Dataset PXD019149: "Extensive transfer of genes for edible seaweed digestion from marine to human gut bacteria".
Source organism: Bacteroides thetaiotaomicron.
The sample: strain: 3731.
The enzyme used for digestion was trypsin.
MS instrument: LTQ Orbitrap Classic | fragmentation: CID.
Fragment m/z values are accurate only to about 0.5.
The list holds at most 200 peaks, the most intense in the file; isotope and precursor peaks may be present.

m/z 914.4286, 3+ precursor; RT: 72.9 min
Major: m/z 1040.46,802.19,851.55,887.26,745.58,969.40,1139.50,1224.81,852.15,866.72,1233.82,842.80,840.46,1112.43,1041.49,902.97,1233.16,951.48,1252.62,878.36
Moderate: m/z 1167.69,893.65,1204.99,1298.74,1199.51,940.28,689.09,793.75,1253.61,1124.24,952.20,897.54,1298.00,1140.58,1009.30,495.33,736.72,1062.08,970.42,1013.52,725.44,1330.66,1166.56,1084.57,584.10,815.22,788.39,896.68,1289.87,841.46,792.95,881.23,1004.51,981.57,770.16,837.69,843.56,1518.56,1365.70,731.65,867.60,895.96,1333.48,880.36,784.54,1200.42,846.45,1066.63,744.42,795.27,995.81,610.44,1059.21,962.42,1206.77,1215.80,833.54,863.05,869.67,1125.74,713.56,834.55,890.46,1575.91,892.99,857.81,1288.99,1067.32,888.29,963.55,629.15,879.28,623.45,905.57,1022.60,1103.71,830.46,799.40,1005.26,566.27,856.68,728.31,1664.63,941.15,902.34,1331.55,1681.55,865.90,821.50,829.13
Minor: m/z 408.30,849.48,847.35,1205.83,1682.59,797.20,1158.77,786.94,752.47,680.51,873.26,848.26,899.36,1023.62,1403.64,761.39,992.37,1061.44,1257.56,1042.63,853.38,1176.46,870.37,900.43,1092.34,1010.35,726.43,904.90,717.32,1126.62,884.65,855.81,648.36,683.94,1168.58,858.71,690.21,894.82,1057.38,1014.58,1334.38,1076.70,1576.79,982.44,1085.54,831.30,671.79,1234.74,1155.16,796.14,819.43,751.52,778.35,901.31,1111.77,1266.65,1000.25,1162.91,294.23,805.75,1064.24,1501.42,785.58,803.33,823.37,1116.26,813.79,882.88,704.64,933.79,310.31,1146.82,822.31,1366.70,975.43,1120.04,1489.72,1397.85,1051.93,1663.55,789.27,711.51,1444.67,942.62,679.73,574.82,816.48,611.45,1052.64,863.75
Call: M[Oxidation]EGGQTNEFRPLILVAEDDDSNFK
Probability: 0.99
Chemical formula: C117H181N31O43S | Precursor error: -0.4 ppm | Bond coverage: 17 of 23 | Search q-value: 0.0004 | Source protein: Response regulator (barA_2, A0A0N7I9N5) | Residues: 1-24 | Organism: Bacteroides thetaiotaomicron
Peak annotations: 294.23: y2, 408.30: y3, 495.33: y4, 725.44: y6, 840.46: y7, 969.40: y8, 1040.46: y9, 1139.50: y10, 1252.62: y11, 1365.70: y12, 1575.91: y14, 788.39: y14^2, 866.72: y15^2, 940.28: y16^2, 1004.51: y17^2, 1112.43: y19^2, 1204.99: y21^2, 1233.16: y22^2, 1166.56: b10, 584.10: b10^2, 689.09: b12^2, 1489.72: b13, 745.58: b13^2, 802.19: b14^2, 851.55: b15^2, 887.26: b16^2, 1009.30: b18^2, 1124.24: b20^2, 1167.69: b21^2, 1224.81: b22^2, 992.37: b9-H2O, 792.95: b14-H2O^2, 951.48: b17^2 or y8-H2O, 1298.00: y23^2 or b23^2, 726.43: y6 isotope, 841.46: y7 isotope, 970.42: y8 isotope, 1041.49: y9 isotope, 1140.58: y10 isotope, 1253.61: y11 isotope, 1366.70: y12 isotope, 1576.79: y14 isotope